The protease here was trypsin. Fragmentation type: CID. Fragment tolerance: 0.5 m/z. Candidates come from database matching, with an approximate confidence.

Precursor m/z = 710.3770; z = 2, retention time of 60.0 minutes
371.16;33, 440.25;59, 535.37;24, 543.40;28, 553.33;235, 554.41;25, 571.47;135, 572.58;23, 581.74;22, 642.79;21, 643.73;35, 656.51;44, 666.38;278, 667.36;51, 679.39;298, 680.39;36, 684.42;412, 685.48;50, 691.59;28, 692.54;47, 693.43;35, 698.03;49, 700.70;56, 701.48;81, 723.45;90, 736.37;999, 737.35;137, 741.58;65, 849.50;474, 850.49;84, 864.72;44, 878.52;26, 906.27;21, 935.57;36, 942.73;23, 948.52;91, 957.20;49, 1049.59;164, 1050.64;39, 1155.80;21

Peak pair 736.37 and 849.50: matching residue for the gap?
The peaks are 113.13 apart, matching leucine or isoleucine (L/I) with residue mass 113.08.

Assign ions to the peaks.
679.39 is y5; 736.37 is y6 +G; 849.50 is y7 +L; 948.52 is y8 +V; 1049.59 is y9 +T; 371.16 is b4; 571.47 is b6 +TV; 684.42 is b7 +L; 741.58 is b8 +G; 553.33 is b6-H2O; 666.38 is b7-H2O; 723.45 is b8-H2O; 543.40 is a6; 656.51 is a7; 701.48 is precursor-H2O^2; 572.58 is b6 isotope; 667.36 is b7-H2O isotope; 680.39 is y5 isotope; 685.48 is b7 isotope; 737.35 is y6 isotope; 850.49 is y7 isotope; 1050.64 is y9 isotope

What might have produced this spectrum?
{"SGLITVLGPEYDR": 0.99}

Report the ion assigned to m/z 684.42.
m/z 684.42 corresponds to b7, i.e. the first 7 residues (SGLITVL), charge 1+.